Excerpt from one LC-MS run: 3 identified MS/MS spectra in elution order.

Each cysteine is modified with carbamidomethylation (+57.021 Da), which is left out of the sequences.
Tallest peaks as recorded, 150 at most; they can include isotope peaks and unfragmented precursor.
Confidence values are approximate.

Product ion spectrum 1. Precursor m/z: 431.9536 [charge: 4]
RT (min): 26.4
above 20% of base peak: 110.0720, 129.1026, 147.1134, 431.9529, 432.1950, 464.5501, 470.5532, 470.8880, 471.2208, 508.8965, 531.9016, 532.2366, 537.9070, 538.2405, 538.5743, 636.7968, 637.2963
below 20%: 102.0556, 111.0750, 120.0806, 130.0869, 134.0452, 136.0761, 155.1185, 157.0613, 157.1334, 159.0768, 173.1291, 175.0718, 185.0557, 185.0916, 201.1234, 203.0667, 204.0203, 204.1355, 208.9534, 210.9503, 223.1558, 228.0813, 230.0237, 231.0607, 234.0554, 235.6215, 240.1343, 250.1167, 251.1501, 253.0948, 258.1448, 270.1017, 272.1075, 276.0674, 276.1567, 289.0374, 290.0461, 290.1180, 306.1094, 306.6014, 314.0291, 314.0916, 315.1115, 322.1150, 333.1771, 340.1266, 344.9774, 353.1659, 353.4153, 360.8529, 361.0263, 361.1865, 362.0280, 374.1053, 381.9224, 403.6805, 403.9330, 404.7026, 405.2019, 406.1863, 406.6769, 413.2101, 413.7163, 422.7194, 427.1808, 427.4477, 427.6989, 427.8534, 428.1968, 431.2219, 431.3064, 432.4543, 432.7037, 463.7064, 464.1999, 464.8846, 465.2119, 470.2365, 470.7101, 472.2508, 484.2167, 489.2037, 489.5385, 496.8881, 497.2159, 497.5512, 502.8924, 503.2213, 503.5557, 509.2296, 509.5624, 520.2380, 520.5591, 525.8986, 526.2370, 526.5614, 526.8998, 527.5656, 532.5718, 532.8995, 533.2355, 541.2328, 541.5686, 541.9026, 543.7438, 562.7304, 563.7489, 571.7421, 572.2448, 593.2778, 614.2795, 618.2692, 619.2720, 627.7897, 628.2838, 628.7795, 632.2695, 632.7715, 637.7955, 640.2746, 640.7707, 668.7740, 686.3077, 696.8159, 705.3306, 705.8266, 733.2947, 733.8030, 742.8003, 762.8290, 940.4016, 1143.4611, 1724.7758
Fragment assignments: 147.1134: y1, 276.1567: y2, 333.1771: y3, 470.2365: y4, 235.6215: y4^2, 686.3077: y6, 543.7438: y9^2, 593.2778: y10^2, 636.7968: y11^2, 705.3306: y12^2, 470.5532: y12^3, 353.1659: y12^4, 762.8290: y13^2, 508.8965: y13^3, 381.9224: y13^4, 537.9070: y14^3, 403.6805: y14^4, 201.1234: b2, 520.2380: b9^2, 628.2838: b11^2, 696.8159: b12^2, 129.1026: y1-H2O, 130.0869: y1-NH3, 258.1448: y2-H2O, 627.7897: y11-H2O^2, 619.2720: b11-H2O^2, 173.1291: a2, 427.4477: precursor-H2O^4, 427.6989: precursor-NH3^4, 431.9529: precursor^4, 1724.7758: precursor, 175.0718: int. SD-CO, 185.0557: int. SD-H2O, 203.0667: int. SD, 253.0948: int. DH, 322.1150: int. SDH-H2O, 340.1266: int. SDH, 472.2508: int. SVRE, 102.0556: imm. E, 110.0720: imm. H, 111.0750: imm. H isotope, 353.4153: y12^4 isotope, 403.9330: y14^4 isotope, 470.8880: y12^3 isotope, 471.2208: y12^3 2nd isotope, 509.2296: y13^3 isotope, 509.5624: y13^3 2nd isotope, 538.2405: y14^3 isotope, 538.5743: y14^3 2nd isotope, 628.7795: b11^2 isotope, 637.2963: y11^2 isotope, 637.7955: y11^2 2nd isotope, 705.8266: y12^2 isotope
Plausible peptides:
#1 LSDHSVREDSEHGEK, firm, 99%
PTMs: none
Monoisotopic mass: 1723.7762 Da
Precursor mass error: +5.3 ppm
Protein match: Alsin (ALS2, Q96Q42)
Observed mass: 1723.785 Da

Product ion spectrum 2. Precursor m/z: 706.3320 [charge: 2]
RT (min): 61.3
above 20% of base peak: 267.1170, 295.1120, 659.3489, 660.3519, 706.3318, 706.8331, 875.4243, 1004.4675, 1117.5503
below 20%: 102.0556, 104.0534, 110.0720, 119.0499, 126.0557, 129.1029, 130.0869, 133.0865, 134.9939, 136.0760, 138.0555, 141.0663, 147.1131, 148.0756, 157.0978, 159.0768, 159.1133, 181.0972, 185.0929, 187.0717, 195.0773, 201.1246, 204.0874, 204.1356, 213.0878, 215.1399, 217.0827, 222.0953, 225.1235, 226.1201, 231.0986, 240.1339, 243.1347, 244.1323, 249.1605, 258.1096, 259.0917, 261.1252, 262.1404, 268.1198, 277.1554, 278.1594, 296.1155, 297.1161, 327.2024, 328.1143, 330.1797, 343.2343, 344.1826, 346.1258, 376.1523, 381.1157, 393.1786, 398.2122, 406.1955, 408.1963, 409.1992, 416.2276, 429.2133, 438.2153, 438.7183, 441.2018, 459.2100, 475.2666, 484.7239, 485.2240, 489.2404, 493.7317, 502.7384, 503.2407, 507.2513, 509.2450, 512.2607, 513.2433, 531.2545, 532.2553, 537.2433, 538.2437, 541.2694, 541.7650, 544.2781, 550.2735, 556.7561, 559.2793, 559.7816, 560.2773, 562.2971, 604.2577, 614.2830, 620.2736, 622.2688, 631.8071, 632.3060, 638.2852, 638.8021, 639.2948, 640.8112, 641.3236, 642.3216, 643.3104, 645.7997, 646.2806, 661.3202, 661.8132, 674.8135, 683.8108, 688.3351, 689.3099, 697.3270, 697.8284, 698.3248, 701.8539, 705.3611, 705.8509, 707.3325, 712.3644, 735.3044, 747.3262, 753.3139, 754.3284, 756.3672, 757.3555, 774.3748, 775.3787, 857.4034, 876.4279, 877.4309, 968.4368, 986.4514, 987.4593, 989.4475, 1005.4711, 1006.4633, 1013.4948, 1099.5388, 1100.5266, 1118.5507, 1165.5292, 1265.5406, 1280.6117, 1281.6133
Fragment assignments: 147.1131: y1, 262.1404: y2, 475.2666: y4, 562.2971: y5, 659.3489: y6, 330.1797: y6^2, 774.3748: y7, 875.4243: y8, 438.2153: y8^2, 1004.4675: y9, 502.7384: y9^2, 1117.5503: y10, 559.2793: y10^2, 1280.6117: y11, 640.8112: y11^2, 295.1120: b2, 408.1963: b3, 537.2433: b4, 638.2852: b5, 753.3139: b6, 1265.5406: b11, 129.1029: y1-H2O, 130.0869: y1-NH3, 244.1323: y2-H2O, 756.3672: y7-H2O, 757.3555: y7-NH3, 429.2133: y8-H2O^2, 986.4514: y9-H2O, 493.7317: y9-H2O^2, 1099.5388: y10-H2O, 1100.5266: y10-NH3, 550.2735: y10-H2O^2, 631.8071: y11-H2O^2, 620.2736: b5-H2O, 735.3044: b6-H2O, 267.1170: a2, 509.2450: a4, 697.3270: precursor-H2O^2, 706.3318: precursor^2, 157.0978: int. PS-CO, 185.0929: int. PS, 213.0878: int. DP, 215.1399: int. LE-CO, 217.0827: int. TD, 225.1235: int. LE-H2O, 231.0986: int. ET, 243.1347: int. LE, 249.1605: int. YL-CO, 277.1554: int. YL, 328.1143: int. ETD-H2O, 344.1826: int. LET, 346.1258: int. ETD, 406.1955: int. YLE, 459.2100: int. LETD, 513.2433: int. PSGRD, 102.0556: imm. E, 104.0534: imm. M, 136.0760: imm. Y, 268.1198: a2 isotope, 278.1594: int. YL isotope, 296.1155: b2 isotope, 297.1161: b2 2nd isotope, 409.1992: b3 isotope, 438.7183: y8^2 isotope, 503.2407: y9^2 isotope, 538.2437: b4 isotope, 559.7816: y10^2 isotope, 632.3060: y11-H2O^2 isotope, 660.3519: y6 isotope, 697.8284: precursor-H2O^2 isotope, 698.3248: precursor-H2O^2 2nd isotope, 706.8331: precursor^2 isotope, 707.3325: precursor^2 2nd isotope, 775.3787: y7 isotope, 876.4279: y8 isotope, 877.4309: y8 2nd isotope, 987.4593: y9-H2O isotope, 1005.4711: y9 isotope, 1118.5507: y10 isotope, 1281.6133: y11 isotope
Plausible peptides:
#1 MYLETDPSGRDK, firm, 99%
PTMs: none
Monoisotopic mass: 1410.6449 Da
Precursor mass error: +3.2 ppm
Protein match: Scinderin (SCIN, Q9Y6U3)
Observed mass: 1410.649 Da

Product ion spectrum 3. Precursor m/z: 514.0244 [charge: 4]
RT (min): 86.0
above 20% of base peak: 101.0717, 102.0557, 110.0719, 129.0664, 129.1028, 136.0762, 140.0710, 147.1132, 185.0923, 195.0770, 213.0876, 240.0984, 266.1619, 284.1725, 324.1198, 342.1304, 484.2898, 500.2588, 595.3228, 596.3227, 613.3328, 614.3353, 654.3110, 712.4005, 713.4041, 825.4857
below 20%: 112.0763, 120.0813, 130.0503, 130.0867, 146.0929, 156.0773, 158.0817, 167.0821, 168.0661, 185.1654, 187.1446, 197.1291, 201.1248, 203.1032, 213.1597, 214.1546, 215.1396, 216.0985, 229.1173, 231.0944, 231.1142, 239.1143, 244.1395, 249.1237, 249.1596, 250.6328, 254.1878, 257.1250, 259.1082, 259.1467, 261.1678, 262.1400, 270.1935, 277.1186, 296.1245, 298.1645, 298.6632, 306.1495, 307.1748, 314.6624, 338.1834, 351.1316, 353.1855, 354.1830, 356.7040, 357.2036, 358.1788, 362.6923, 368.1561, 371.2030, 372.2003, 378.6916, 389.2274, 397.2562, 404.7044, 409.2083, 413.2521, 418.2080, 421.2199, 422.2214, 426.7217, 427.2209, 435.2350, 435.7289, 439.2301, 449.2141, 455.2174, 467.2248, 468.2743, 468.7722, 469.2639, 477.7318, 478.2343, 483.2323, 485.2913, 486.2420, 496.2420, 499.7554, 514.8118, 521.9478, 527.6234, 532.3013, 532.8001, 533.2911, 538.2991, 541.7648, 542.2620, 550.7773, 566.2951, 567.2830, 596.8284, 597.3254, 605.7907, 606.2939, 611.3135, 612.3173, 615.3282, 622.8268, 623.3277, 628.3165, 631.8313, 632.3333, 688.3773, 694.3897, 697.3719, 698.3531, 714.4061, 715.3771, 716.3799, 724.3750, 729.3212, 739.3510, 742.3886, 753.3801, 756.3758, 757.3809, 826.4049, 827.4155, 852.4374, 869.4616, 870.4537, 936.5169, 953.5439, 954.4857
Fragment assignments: 147.1132: y1, 284.1725: y2, 397.2562: y3, 484.2898: y4, 613.3328: y5, 712.4005: y6, 356.7040: y6^2, 825.4857: y7, 953.5439: y8, 527.6234: y13^3, 550.7773: b9^2, 129.1028: y1-H2O, 130.0867: y1-NH3, 266.1619: y2-H2O, 595.3228: y5-H2O, 298.1645: y5-H2O^2, 694.3897: y6-H2O, 936.5169: y8-NH3, 468.2743: y8-H2O^2, 532.3013: y9-H2O^2, 213.0876: b2-H2O, 342.1304: b3-H2O, 455.2174: b4-H2O, 611.3135: b5-H2O, 698.3531: b6-H2O, 826.4049: b7-H2O, 477.7318: b8-H2O^2, 541.7648: b9-H2O^2, 605.7907: b10-H2O^2, 606.2939: b10-NH3^2, 102.0557: a1, 203.1032: a2, 185.1654: int. LV-CO, 201.1248: int. SL, 213.1597: int. LV, 216.0985: int. SQ, 229.1173: int. VE, 244.1395: int. RS, 257.1250: int. QQ, 270.1935: int. IR, 338.1834: int. SLH, 372.2003: int. RSQ, 467.2248: int. ESLH, 500.2588: int. RSQQ, 101.0717: imm. Q, 110.0719: imm. H, 298.6632: y5-H2O^2 isotope, 357.2036: y6^2 isotope, 468.7722: y8-H2O^2 isotope, 478.2343: b8-H2O^2 isotope, 485.2913: y4 isotope, 532.8001: y9-H2O^2 isotope, 542.2620: b9-H2O^2 isotope, 612.3173: b5-H2O isotope, 614.3353: y5 isotope, 713.4041: y6 isotope, 714.4061: y6 2nd isotope, 827.4155: b7-H2O isotope
Plausible peptides:
#1 ETEIRSQQQQLVESLHK, firm, 99%
PTMs: none
Monoisotopic mass: 2052.0600 Da
Precursor mass error: +4.1 ppm
Protein match: Nucleoporin p54 (NUP54, Q7Z3B4)
Observed mass: 2052.068 Da

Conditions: Sample organism: Homo sapiens. Sample details: material: colorectal tissue, microdissected cells (FFPE); clinical group: adenoma. Protein digestion was performed with trypsin. The method of fragmentation was HCD.